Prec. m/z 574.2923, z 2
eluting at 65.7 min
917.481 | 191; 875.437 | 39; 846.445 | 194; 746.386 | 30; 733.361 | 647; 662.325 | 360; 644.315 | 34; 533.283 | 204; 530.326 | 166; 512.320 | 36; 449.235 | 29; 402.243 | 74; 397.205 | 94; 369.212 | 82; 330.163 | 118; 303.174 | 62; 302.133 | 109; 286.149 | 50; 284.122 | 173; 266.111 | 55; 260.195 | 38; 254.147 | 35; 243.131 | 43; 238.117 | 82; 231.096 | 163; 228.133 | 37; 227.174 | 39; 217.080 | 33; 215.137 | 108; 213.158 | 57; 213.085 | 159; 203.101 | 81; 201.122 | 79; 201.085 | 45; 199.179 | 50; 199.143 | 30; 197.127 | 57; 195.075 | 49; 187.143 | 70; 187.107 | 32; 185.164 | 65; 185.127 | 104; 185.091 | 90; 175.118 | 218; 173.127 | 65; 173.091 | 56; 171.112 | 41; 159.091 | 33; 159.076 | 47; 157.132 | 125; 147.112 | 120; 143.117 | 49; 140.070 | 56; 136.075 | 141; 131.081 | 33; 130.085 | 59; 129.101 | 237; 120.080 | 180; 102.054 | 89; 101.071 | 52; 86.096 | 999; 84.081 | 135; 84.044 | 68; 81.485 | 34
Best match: ETALAEMVQR (prob. 99%)
Modified residues: none; Molecular formula: C47H82N14O17S; Calculated monoisotopic mass: 1146.5703 Da; Cleavages seen: 8 of 9; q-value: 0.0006; Observed mass: 1146.570 Da; Order not fixed by the main ion series: E1-T2
Peak assignments:
m/z 175.118: y1+
m/z 303.174: y2+
m/z 402.243: y3+
m/z 533.283: y4+
m/z 662.325: y5+
m/z 733.361: y6+
m/z 846.445: y7+
m/z 917.481: y8+
m/z 231.096: b2+
m/z 302.133: b3+
m/z 286.149: y2-NH3+
m/z 644.315: y5-H2O+
m/z 213.085: b2-H2O+
m/z 284.122: b3-H2O+
m/z 397.205: b4-H2O+
m/z 102.054: a1+
m/z 203.101: a2+
m/z 157.132: internal-AL-CO
m/z 173.091: internal-TA
m/z 185.127: internal-AL
m/z 201.085: internal-AE
m/z 228.133: internal-VQ
m/z 84.044: imm E-H2O
m/z 86.096: imm L/I
m/z 101.071: imm Q

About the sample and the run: Enzyme: trypsin. Fragment spectra were generated by HCD and measured on Q Exactive Plus.